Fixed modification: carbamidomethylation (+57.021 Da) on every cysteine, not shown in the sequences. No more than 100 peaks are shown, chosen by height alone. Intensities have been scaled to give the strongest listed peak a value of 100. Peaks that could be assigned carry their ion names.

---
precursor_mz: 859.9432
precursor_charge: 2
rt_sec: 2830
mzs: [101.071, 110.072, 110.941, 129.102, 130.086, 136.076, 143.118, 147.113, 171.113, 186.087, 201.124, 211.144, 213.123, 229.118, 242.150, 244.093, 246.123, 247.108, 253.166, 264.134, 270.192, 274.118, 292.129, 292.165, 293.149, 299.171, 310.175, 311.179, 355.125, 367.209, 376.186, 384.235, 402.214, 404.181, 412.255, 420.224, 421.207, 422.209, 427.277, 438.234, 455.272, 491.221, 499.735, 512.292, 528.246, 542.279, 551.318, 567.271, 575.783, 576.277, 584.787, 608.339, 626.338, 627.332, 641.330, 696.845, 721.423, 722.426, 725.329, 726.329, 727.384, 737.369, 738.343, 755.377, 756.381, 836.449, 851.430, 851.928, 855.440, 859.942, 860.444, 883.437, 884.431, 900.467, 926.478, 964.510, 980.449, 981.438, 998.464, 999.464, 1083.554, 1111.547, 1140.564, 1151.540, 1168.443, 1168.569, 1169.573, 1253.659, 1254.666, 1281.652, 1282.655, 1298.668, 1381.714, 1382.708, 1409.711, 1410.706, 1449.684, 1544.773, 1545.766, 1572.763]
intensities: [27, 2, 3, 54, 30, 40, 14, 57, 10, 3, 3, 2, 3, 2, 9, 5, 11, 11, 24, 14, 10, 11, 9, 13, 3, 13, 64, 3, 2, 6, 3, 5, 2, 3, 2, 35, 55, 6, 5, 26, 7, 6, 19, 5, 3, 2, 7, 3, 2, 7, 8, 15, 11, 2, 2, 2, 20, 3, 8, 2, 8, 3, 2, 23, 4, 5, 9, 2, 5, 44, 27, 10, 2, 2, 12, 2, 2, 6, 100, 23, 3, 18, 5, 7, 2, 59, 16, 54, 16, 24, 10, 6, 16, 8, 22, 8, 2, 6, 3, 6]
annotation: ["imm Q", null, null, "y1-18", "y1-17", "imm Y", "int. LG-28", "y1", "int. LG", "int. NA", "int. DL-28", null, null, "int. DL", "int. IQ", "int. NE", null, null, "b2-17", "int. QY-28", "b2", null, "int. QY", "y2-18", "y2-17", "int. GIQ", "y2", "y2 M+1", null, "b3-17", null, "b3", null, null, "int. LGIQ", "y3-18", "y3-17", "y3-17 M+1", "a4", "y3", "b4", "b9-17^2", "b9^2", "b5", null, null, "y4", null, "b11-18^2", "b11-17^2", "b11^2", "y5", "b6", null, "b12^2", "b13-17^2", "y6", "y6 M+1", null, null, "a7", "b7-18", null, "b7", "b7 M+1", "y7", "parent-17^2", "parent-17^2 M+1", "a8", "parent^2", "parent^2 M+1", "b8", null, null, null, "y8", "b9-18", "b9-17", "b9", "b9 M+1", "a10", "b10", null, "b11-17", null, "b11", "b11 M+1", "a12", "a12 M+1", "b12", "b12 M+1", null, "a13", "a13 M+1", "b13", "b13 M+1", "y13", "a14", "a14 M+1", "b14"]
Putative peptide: LRNAGNEQDLGIQYK [confident, 99%]
Elemental formula: C73H119N23O25
Calculated monoisotopic mass: 1717.8747 Da
Mass error: -1.7 ppm
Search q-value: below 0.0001
Taxon: Mus musculus
Measured neutral mass: 1717.872 Da
Order not shown by the fragments: L1-R2

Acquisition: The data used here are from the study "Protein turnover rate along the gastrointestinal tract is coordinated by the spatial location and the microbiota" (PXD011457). Sample organism: Mus musculus. The sample: fraction: SAX fraction pH 11. The digesting enzyme was trypsin. The experiment used HCD for fragmentation.